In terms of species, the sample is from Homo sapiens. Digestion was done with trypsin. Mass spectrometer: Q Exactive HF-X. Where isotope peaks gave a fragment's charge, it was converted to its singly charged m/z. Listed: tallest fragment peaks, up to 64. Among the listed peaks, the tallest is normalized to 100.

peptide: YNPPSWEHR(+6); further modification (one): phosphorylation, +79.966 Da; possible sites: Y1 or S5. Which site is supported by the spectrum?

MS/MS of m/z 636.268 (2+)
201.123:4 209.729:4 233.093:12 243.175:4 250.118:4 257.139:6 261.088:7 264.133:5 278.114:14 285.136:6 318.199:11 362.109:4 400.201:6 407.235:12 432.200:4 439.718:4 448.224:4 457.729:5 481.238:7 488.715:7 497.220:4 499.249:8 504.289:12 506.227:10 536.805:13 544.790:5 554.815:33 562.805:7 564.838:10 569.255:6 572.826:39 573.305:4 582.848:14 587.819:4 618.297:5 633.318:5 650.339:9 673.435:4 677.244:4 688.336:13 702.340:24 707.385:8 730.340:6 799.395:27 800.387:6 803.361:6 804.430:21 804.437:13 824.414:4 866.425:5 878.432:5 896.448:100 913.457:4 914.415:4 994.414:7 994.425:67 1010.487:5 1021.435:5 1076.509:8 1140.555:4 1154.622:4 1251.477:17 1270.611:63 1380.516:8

Putting the modification on S5 matches b2 at 278.114 and y7 at 994.425; putting it on Y1 does not. The site is S5, and the peptide is written YNPPS(ph)WEHR(+6).

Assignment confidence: firm, 99%
Fragment ions:
mz,ion
318.199,y2
633.318,y4
994.425,y7
278.114,b2
702.340,y5-H3PO4
799.395,y6-H3PO4
400.201,y6-H3PO4²⁺
896.448,y7-H3PO4
488.715,y7-H2O²⁺
1010.487,y8-H3PO4
261.088,b2-NH3
497.220,b8-H3PO4²⁺
250.118,a2
362.109,int. PPS(ph)